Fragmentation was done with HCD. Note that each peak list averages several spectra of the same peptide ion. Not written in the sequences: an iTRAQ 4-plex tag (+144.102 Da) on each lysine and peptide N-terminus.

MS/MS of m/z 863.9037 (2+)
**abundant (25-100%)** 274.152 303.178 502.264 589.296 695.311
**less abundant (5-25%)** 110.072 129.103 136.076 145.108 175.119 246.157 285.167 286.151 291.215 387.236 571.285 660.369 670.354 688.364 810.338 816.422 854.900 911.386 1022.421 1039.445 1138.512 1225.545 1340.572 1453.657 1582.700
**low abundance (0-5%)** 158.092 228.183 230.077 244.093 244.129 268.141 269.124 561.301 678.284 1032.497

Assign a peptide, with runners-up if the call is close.
ELDSVQTDNYDQR
How sure: very strong, 99%

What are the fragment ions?
- y1, 175.119
- y2, 303.178
- y5, 695.311
- y6, 810.338
- y7, 911.386
- y8, 1039.445
- y9, 1138.512
- y10, 1225.545
- y11, 1340.572
- y12, 1453.657
- b1, 274.152
- b2, 387.236
- b3, 502.264
- b4, 589.296
- b5, 688.364
- b6, 816.422
- b8, 1032.497
- y1-NH3, 158.092
- y2-H2O, 285.167
- y2-NH3, 286.151
- y5-NH3, 678.284
- y8-NH3, 1022.421
- b4-H2O, 571.285
- b5-H2O, 670.354
- a1, 246.157
- a4, 561.301
- a5, 660.369
- precursor-H2O²⁺, 854.900
- int. DN, 230.077
- int. DQ, 244.093
- Imm-Y, 136.076
- whole tag, 145.108